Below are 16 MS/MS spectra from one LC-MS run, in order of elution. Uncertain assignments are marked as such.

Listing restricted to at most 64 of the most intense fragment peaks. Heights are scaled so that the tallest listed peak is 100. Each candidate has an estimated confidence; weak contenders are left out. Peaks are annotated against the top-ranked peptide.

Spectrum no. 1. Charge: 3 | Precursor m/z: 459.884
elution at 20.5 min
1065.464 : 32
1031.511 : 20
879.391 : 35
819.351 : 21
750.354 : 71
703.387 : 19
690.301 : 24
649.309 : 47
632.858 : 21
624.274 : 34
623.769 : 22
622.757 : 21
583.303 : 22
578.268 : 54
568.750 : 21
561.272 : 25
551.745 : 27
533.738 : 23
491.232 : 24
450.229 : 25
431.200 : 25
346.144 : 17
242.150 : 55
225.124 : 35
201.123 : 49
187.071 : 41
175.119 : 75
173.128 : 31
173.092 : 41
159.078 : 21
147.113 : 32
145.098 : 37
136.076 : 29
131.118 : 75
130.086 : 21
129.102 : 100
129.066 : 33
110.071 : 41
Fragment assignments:
m/z 110.071: H immonium
m/z 129.066: internal AG
m/z 136.076: Y immonium
m/z 145.098: internal TA-CO
m/z 159.078: internal AS
m/z 173.092: internal TA
m/z 175.119: y1
m/z 187.071: internal GE
m/z 225.124: b2-NH3
m/z 242.150: b2
m/z 431.200: y7-H2O++
m/z 491.232: y3
m/z 568.750: y10++
m/z 578.268: y4
m/z 623.769: y11-H2O++
m/z 624.274: y11-NH3++
m/z 649.309: y5
m/z 750.354: y6
m/z 879.391: y7
m/z 1065.464: y9
Interpretation: LQAGEETASH(ox)YR
Confidence: fair, 75%

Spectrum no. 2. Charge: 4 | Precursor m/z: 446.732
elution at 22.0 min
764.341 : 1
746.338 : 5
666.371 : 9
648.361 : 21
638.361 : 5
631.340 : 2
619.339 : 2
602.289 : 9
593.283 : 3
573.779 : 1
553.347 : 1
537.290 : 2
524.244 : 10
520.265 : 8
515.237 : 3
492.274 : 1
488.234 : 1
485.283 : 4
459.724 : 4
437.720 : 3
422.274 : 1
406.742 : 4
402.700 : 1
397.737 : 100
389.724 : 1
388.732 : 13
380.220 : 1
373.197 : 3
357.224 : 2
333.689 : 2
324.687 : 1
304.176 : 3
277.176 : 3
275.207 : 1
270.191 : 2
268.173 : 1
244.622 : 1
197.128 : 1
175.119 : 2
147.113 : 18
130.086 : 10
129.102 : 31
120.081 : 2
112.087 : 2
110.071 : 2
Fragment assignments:
m/z 112.087: R-NH3 immonium
m/z 175.119: y1
m/z 270.191: b2
m/z 357.224: b3
m/z 402.700: y6++
m/z 459.724: y7++
m/z 515.237: y8-H2O++
m/z 524.244: y8++
m/z 573.779: y9++
m/z 593.283: y10-H2O++
m/z 602.289: y10++
m/z 638.361: b6
Interpretation: RLSQ(-nh3)IGVENTEENRR
Confidence: speculative, 30%

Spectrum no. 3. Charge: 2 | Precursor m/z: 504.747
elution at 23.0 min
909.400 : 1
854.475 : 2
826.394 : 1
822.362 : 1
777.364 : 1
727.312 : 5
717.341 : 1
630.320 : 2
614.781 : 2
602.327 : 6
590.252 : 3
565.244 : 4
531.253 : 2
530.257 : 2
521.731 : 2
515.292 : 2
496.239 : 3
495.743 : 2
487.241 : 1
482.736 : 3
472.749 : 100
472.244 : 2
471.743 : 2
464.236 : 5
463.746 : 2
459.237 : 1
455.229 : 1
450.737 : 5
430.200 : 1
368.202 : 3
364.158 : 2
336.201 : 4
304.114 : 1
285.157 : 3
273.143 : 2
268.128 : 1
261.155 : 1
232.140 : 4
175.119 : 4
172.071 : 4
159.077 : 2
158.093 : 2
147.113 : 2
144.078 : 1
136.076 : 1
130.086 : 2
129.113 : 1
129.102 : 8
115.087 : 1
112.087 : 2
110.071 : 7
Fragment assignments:
m/z 112.087: R-NH3 immonium
m/z 129.113: R immonium
m/z 158.093: y1-NH3
m/z 159.077: b2
m/z 175.119: y1
m/z 232.140: y2
m/z 336.201: y6-CH4SO++
m/z 368.202: y6++
m/z 430.200: b4
m/z 472.749: precursor-CH4SO++
m/z 495.743: precursor-H2O++
m/z 496.239: precursor-NH3++
m/z 515.292: y5-CH4SO
m/z 531.253: b5
m/z 602.327: a6
m/z 630.320: b6
m/z 777.364: b7
Interpretation: TGDRTVM(ox)GR
Confidence: good, 90%
Molecular formula: C38H69N15O15S
Termini: one end was not made by the enzyme
Stretches of unproven order: T1-G2

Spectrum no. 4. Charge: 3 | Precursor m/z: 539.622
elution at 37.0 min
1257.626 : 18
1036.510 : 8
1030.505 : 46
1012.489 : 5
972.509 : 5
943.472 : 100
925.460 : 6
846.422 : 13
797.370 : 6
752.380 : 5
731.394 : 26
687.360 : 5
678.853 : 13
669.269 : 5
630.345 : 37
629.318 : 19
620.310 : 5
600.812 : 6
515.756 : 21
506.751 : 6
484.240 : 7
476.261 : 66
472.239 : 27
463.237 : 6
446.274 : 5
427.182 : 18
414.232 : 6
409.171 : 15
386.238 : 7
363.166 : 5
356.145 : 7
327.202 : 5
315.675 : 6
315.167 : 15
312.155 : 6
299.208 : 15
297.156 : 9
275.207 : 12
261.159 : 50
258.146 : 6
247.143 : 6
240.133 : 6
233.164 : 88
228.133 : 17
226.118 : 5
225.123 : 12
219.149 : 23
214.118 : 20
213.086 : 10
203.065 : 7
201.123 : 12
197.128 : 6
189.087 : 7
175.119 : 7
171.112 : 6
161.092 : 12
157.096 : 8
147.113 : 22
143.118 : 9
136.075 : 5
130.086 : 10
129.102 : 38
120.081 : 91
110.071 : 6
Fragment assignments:
m/z 120.081: F immonium
m/z 214.118: internal VGG
m/z 228.133: internal GGL
m/z 233.164: a2
m/z 261.159: b2
m/z 327.202: internal VGGL
m/z 506.751: y9-H2O++
m/z 515.756: y9++
m/z 600.812: y11++
m/z 620.310: y12-H2O++
m/z 629.318: y12++
m/z 678.853: y13++
m/z 752.380: y14++
m/z 1012.489: y9-H2O
m/z 1030.505: y9
m/z 1257.626: y12
Interpretation: IFVGGLNPEATEEKI
Confidence: speculative, 35%

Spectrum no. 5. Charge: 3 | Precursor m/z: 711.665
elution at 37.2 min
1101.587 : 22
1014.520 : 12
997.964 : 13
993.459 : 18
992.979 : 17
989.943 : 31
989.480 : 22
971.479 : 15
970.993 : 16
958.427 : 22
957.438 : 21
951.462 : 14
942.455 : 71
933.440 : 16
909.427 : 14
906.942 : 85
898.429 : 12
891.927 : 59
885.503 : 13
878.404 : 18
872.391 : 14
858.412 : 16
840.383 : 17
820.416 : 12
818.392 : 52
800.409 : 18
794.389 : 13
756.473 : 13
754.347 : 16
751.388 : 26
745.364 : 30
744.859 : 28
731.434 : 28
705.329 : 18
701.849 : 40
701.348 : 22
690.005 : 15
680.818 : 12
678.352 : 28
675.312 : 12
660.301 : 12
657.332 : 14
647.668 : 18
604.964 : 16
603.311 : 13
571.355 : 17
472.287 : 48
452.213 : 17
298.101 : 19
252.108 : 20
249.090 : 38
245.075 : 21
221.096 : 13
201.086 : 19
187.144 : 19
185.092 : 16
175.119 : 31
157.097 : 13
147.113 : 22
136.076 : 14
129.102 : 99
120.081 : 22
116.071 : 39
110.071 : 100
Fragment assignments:
m/z 110.071: H immonium
m/z 120.081: F immonium
m/z 129.102: y1-H2O
m/z 147.113: y1
m/z 185.092: b2-CH4SO
m/z 221.096: a2
m/z 249.090: b2
m/z 701.348: y10++
m/z 701.849: y10++ isotope
m/z 705.329: precursor-H2O+++
m/z 744.859: y11++
m/z 745.364: y11++ isotope
m/z 818.392: y12++
m/z 891.927: y13++
m/z 933.440: y14-H2O++
m/z 942.455: y14++
m/z 992.979: y15++
Interpretation: M(ox)TTFFSHNFNEDRWRK isolated at M+1
Confidence: good, 90%
Molecular formula: C95H134N28O27S
Stretches of unproven order: H7-R15

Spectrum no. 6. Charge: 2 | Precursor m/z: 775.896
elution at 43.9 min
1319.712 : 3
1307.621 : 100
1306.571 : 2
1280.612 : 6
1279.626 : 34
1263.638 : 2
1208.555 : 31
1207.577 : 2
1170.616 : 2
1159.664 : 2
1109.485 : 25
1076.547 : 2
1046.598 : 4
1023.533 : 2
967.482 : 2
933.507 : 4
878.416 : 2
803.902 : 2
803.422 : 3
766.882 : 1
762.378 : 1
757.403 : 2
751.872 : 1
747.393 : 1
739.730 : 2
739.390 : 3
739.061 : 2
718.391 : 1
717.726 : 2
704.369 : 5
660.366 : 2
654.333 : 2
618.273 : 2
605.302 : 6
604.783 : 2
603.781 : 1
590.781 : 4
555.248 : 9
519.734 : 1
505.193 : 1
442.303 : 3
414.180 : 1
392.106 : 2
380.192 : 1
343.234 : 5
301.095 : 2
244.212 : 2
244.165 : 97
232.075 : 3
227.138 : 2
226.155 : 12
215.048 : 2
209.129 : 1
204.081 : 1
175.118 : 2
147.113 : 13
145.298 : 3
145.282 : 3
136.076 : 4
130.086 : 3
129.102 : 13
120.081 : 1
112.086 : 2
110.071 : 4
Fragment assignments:
m/z 112.086: R-NH3 immonium
m/z 129.102: y1-H2O
m/z 130.086: y1-NH3
m/z 136.076: Y immonium
m/z 147.113: y1
m/z 204.081: a2
m/z 226.155: y2-H2O
m/z 227.138: y2-NH3
m/z 232.075: b2
m/z 244.165: y2
m/z 343.234: y3
m/z 392.106: b3
m/z 442.303: y4
m/z 505.193: b4
m/z 555.248: b9++
m/z 604.783: b10++
m/z 618.273: b5
m/z 660.366: y11++
m/z 766.882: precursor-H2O++
m/z 933.507: y8
m/z 1046.598: y9
m/z 1109.485: b9
m/z 1208.555: b10
m/z 1279.626: a11
m/z 1307.621: b11
m/z 1319.712: y11
Interpretation: AC(cam)C(cam)LLYRGDVVPK
Confidence: firm, 99%
Molecular formula: C67H111N19O19S2
Termini: one end was not made by the enzyme
Stretches of unproven order: A1-C2, Y6-D9

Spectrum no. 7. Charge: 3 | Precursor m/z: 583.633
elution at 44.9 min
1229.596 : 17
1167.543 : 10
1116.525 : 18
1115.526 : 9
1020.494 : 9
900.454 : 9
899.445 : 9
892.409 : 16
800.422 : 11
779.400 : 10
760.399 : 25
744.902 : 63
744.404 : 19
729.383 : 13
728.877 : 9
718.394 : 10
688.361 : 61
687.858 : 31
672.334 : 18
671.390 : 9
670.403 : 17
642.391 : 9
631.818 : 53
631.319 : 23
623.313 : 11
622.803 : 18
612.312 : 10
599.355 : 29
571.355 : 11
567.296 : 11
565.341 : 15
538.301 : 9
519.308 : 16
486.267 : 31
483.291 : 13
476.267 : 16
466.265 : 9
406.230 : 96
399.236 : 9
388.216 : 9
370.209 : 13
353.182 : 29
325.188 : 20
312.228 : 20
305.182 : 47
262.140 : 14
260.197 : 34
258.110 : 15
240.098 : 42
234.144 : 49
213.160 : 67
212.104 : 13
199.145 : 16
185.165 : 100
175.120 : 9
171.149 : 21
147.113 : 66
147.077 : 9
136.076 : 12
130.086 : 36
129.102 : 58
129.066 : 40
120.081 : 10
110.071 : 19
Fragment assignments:
m/z 129.102: y1-H2O
m/z 130.086: y1-NH3
m/z 147.113: y1
m/z 185.165: a2
m/z 213.160: b2
m/z 234.144: y2
m/z 305.182: y3
m/z 312.228: b3
m/z 370.209: internal VVGN
m/z 388.216: y4-H2O
m/z 406.230: y4
m/z 519.308: y5
Interpretation: VIVVGNPANTNC(triox)LTASK
Confidence: fair, 80%

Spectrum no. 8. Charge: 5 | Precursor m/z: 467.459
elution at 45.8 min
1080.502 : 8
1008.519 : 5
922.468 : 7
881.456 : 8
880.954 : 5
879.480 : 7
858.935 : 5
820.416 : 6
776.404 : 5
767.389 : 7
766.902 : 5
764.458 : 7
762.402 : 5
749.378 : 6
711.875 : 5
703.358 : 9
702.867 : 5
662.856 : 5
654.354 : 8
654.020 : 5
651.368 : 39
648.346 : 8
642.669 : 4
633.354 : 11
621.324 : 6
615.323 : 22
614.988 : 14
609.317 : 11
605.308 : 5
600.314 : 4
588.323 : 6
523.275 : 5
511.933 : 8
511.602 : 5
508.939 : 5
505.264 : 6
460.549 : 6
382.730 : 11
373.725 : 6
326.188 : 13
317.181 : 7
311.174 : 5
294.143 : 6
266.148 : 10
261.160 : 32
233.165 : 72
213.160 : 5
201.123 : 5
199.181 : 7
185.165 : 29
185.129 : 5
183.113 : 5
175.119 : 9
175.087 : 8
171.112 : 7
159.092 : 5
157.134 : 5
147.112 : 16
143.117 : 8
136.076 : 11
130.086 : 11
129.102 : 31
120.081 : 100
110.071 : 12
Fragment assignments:
m/z 110.071: H immonium
m/z 120.081: F immonium
m/z 129.102: y1-H2O
m/z 130.086: y1-NH3
m/z 147.112: y1
m/z 183.113: internal TV-H2O
m/z 185.165: internal LV-CO
m/z 201.123: internal TV
m/z 213.160: internal LV
m/z 233.165: a2
m/z 261.160: b2
m/z 326.188: y6++
m/z 382.730: y7++
m/z 505.264: internal PGRGH
m/z 511.602: y14+++
m/z 511.933: y14+++ isotope
m/z 651.368: y6
m/z 654.020: y18+++
m/z 654.354: y18+++ isotope
m/z 702.867: y13++
m/z 764.458: y7
m/z 766.902: y14++
m/z 776.404: b14-H2O++
m/z 879.480: y8
m/z 922.468: y17-NH3++
m/z 1008.519: y9
Interpretation: LFLVQTVQQAS(-h2o)KEDIPGRGHK
Confidence: speculative, 25%
Alternatives: LFLVQT(-h2o)VQQASKEDIPGRGHK [speculative, 10%]

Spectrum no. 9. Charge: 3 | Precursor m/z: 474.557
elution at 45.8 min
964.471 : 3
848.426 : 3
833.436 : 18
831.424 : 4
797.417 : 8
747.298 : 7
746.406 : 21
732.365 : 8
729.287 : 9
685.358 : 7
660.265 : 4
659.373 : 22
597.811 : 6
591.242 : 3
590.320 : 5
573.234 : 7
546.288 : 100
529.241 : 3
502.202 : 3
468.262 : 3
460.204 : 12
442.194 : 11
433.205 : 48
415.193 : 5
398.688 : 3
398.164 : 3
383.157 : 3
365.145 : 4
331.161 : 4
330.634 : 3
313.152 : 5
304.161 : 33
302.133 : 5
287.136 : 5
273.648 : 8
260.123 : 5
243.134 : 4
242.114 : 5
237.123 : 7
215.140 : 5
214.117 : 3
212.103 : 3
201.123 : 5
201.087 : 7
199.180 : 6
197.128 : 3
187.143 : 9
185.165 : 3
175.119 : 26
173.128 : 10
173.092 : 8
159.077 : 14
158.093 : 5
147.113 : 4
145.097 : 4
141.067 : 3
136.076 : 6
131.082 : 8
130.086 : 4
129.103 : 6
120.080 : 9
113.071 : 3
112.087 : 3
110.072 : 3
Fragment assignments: none
Interpretation: no reliable match

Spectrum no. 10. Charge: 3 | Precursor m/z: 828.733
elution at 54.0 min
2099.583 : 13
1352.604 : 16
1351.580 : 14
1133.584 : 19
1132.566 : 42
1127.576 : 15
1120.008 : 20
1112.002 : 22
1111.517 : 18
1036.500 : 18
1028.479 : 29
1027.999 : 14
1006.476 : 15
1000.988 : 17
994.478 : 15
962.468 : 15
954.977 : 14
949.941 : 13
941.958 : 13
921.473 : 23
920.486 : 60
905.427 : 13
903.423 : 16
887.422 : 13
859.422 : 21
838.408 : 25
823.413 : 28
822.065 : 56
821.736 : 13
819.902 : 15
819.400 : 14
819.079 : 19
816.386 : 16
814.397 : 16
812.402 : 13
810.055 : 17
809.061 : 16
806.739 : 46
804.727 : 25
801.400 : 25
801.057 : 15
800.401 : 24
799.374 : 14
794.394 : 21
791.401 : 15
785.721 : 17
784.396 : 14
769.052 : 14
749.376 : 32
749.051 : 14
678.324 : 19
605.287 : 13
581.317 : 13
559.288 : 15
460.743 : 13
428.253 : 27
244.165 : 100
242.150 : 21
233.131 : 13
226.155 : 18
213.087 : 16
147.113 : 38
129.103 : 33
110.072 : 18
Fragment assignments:
m/z 129.103: y1-H2O
m/z 147.113: y1
m/z 460.743: y7++
m/z 581.317: y4
m/z 678.324: b6
m/z 791.401: b7
m/z 903.423: y16++
m/z 920.486: y7
m/z 1132.566: y9
Interpretation: TRTATM(ox)LC(cam)AASGNPDPEITWFK isolated at M+1
Confidence: tentative, 60%
Alternatives: TRTATM(ox)LC(cam)AASGN(deam)PDPEITWFK [speculative, 5%]

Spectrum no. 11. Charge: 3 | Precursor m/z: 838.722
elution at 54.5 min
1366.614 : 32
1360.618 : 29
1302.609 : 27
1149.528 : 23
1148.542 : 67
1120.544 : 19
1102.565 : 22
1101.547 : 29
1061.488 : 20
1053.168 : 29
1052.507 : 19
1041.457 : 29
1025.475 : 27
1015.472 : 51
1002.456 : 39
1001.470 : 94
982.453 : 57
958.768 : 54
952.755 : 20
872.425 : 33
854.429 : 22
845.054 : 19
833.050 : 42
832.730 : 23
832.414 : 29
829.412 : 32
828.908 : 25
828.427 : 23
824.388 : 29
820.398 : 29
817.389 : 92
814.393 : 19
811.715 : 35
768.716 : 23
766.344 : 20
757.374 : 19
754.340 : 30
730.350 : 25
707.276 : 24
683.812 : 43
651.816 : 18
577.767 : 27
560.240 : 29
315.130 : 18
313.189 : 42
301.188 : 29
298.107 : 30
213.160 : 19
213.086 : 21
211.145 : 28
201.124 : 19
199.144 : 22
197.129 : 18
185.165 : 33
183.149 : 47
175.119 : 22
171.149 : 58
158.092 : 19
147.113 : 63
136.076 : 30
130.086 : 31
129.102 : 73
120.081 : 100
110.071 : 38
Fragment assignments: none
Interpretation: no reliable match

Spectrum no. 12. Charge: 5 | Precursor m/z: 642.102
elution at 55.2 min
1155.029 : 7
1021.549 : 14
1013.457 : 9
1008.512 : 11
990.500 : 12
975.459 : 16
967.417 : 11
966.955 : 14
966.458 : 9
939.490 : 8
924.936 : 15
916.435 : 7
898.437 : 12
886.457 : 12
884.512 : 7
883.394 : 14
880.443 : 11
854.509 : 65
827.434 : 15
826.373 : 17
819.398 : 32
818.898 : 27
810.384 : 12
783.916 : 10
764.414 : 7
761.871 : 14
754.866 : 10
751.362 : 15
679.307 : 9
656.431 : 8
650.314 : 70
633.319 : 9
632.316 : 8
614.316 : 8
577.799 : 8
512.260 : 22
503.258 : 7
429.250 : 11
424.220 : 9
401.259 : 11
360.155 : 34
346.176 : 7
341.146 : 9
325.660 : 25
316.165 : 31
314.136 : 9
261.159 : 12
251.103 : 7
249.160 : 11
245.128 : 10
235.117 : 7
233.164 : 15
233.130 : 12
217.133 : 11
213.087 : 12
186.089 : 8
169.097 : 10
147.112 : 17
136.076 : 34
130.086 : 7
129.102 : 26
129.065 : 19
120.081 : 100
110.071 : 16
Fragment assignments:
m/z 110.071: H immonium
m/z 120.081: F immonium
m/z 129.065: b2
m/z 129.102: y1-H2O
m/z 130.086: y1-NH3
m/z 136.076: Y immonium
m/z 147.112: y1
m/z 186.089: b3
m/z 213.087: internal PD
m/z 217.133: internal PF-CO
m/z 233.164: internal LF-CO
m/z 245.128: internal PF
m/z 261.159: internal LF
m/z 314.136: internal DTP
m/z 325.660: y5++
m/z 341.146: internal PEN
m/z 346.176: internal TPF
m/z 360.155: internal PFD
m/z 424.220: y3
m/z 632.316: y5-H2O
m/z 650.314: y5
m/z 751.362: y6
m/z 761.871: b15++
m/z 810.384: b16-NH3++
m/z 818.898: b16++
m/z 819.398: b16++ isotope
m/z 898.437: y7
m/z 916.435: b18-NH3++
m/z 924.936: b18++
m/z 966.458: b27+++
m/z 966.955: b19-NH3++
m/z 975.459: b19++
m/z 1013.457: y8
m/z 1155.029: b22++
Interpretation: GAGGALFVHRDTPENNPDTPFDFTPENYK
Confidence: good, 90%
Molecular formula: C143H204N38O47
Termini: one end was not made by the enzyme
Stretches of unproven order: G1-A2, G4-N15, P17-D18, P20-F21, P25-E26

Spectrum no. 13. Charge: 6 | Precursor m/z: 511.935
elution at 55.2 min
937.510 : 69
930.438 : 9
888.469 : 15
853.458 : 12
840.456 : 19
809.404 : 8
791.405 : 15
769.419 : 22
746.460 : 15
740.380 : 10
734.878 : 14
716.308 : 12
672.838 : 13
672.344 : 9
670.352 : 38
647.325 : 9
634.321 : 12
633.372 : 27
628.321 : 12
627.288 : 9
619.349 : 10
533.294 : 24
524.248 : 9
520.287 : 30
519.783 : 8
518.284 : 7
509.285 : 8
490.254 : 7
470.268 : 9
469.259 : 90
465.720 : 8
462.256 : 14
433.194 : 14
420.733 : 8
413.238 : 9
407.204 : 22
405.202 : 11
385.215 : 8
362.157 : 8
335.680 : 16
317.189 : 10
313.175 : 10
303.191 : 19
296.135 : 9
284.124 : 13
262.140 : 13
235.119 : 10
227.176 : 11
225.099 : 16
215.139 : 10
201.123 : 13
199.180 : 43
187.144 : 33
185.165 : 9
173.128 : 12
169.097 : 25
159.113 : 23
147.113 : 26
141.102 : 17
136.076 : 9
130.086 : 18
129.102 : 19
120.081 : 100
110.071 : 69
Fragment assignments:
m/z 110.071: H immonium
m/z 120.081: F immonium
m/z 129.102: y1-H2O
m/z 130.086: y1-NH3
m/z 141.102: internal PA-CO
m/z 147.113: y1
m/z 169.097: internal PA
m/z 173.128: internal LS-CO
m/z 187.144: internal TL-CO
m/z 199.180: a2
m/z 201.123: internal LS
m/z 215.139: internal TL
m/z 225.099: internal SH
m/z 227.176: b2
m/z 235.119: internal HP
m/z 262.140: y2
m/z 284.124: internal PAD
m/z 296.135: internal ASH
m/z 313.175: y9+++
m/z 335.680: y6++
m/z 362.157: internal SHH
m/z 385.215: y7++
m/z 420.733: y8++
m/z 433.194: internal ASHH
m/z 462.256: y4
m/z 469.259: y9++
m/z 490.254: y14+++
m/z 518.284: b9-H2O++
m/z 519.783: y10++
m/z 533.294: y5
m/z 619.349: b11++
m/z 627.288: b5
m/z 634.321: y18+++
m/z 670.352: y6
m/z 734.878: y14++
m/z 740.380: b6
m/z 769.419: y7
m/z 840.456: y8
m/z 853.458: b7
m/z 937.510: y9
Interpretation: LLSH(ox)C(cam)LLVTLASHHPADFTPAVHASLDK
Confidence: fair, 70%

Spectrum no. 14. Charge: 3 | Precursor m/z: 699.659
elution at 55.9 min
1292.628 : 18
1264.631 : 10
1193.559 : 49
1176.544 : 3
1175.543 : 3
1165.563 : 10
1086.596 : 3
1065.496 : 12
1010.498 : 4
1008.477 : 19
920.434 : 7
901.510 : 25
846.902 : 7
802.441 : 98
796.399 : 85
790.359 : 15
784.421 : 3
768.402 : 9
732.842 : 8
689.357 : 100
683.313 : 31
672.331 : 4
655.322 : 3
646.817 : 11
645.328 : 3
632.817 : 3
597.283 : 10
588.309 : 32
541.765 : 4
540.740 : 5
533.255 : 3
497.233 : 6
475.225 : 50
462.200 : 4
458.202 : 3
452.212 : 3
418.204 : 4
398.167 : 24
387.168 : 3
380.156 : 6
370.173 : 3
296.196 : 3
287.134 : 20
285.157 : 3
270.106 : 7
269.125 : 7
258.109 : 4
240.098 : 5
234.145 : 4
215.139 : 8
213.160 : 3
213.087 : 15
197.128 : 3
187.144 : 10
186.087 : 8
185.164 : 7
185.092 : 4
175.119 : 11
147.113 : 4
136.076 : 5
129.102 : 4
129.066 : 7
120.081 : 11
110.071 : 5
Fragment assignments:
m/z 120.081: F immonium
m/z 129.102: y1-H2O
m/z 147.113: y1
m/z 234.145: y2
m/z 240.098: b2-H2O
m/z 258.109: b2
m/z 387.168: b3-H2O
m/z 646.817: y10++
m/z 732.842: y12++
m/z 790.359: y13++
m/z 846.902: y14++
m/z 920.434: y15++
m/z 1292.628: y10
Interpretation: EQFLDGDAWTNRW(ox)VESK
Confidence: speculative, 20%
Alternatives: EQFLDGDAW(ox)TNRWVESK [speculative, 15%]

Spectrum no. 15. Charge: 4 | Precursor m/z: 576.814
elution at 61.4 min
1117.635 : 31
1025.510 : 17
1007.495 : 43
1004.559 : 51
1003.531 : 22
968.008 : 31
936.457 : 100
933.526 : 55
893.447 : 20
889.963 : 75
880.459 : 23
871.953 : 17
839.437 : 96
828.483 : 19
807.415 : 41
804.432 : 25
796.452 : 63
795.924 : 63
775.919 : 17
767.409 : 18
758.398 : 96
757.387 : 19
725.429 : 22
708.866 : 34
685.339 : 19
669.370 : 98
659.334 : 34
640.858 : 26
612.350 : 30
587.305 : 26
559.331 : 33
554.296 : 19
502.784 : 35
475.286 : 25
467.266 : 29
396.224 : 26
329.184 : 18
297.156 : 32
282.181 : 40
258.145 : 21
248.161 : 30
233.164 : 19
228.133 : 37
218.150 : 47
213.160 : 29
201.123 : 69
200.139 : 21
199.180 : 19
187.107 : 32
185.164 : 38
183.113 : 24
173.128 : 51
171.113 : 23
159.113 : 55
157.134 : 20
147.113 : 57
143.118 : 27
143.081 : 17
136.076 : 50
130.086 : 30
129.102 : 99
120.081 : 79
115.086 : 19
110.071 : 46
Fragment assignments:
m/z 110.071: H immonium
m/z 129.102: y1-H2O
m/z 130.086: y1-NH3
m/z 136.076: Y immonium
m/z 143.118: internal VA-CO
m/z 147.113: y1
m/z 159.113: internal SV-CO
m/z 171.113: internal VA
m/z 173.128: a2
m/z 183.113: b2-H2O
m/z 187.107: internal SV
m/z 200.139: internal QV-CO
m/z 201.123: b2
m/z 228.133: internal QV
m/z 248.161: y2
m/z 258.145: internal SVA
m/z 282.181: b3-H2O
m/z 329.184: internal QVT
m/z 467.266: y8++
m/z 475.286: y4
m/z 502.784: y9++
m/z 559.331: y10++
m/z 612.350: y5
m/z 640.858: y11++
m/z 669.370: y12++
m/z 725.429: y6
m/z 767.409: y14-NH3++
m/z 775.919: y14++
m/z 795.924: y15-NH3++
m/z 804.432: y15++
m/z 839.437: y16-NH3++
m/z 880.459: y17-H2O++
m/z 933.526: y8
m/z 1004.559: y9
m/z 1117.635: y10
Interpretation: ISVAGVT(-h2o)SGNVGYLAHAIHQVTK
Confidence: tentative, 55%
Alternatives: ISVAGVTS(-h2o)GNVGYLAHAIHQVTK [speculative, 30%]
Protein: Aspartate aminotransferase, mitochondrial (Got2, P05202)
Location: 408-430

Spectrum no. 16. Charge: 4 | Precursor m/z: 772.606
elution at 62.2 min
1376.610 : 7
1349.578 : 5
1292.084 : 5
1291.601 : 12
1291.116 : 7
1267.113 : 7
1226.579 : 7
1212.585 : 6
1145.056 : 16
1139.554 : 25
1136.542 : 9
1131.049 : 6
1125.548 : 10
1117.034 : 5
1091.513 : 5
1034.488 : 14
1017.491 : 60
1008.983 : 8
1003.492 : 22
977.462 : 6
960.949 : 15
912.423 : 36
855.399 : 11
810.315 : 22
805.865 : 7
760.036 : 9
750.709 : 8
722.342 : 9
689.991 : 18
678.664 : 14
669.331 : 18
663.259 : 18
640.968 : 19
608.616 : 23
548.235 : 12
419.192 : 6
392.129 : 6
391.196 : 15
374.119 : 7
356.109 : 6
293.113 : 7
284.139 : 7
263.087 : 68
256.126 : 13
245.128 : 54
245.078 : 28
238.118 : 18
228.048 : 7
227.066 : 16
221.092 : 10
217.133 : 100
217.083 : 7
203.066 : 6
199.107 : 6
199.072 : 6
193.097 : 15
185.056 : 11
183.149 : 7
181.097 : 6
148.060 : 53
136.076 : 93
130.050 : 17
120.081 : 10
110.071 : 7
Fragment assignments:
m/z 110.071: H immonium
m/z 120.081: F immonium
m/z 130.050: y1-H2O
m/z 136.076: Y immonium
m/z 148.060: y1
m/z 181.097: internal PT-H2O
m/z 193.097: internal GY-CO
m/z 199.107: internal PT
m/z 217.133: a2
m/z 221.092: internal GY
m/z 245.078: y2-H2O
m/z 245.128: b2
m/z 263.087: y2
m/z 284.139: internal PW
m/z 293.113: internal YE
m/z 374.119: y3-H2O
m/z 392.129: y3
m/z 419.192: internal PTGY
m/z 548.235: internal PTGYE
m/z 663.259: internal PTGYED
m/z 689.991: b18+++
m/z 722.342: b19+++
m/z 760.036: b20+++
m/z 810.315: y7
m/z 977.462: b17++
m/z 1034.488: b18++
m/z 1139.554: b20++
m/z 1267.113: b23++
Interpretation: PFPWGDGNHTLFHNPHVNPLPTGYEDE
Confidence: good, 90%
Molecular formula: C142H191N37O42
Stretches of unproven order: P1-F2, P3-V17, P21-G23

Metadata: Species listed for the study: Homo sapiens and Mus musculus. The sample: strain: C57BL/6; material: cerebellum; genotype: Sacs knockout; extract: whole tissue lysate (8 M urea); method: Orbitrap Exploris 480. Digestion: trypsin. Peptide fragmentation: HCD.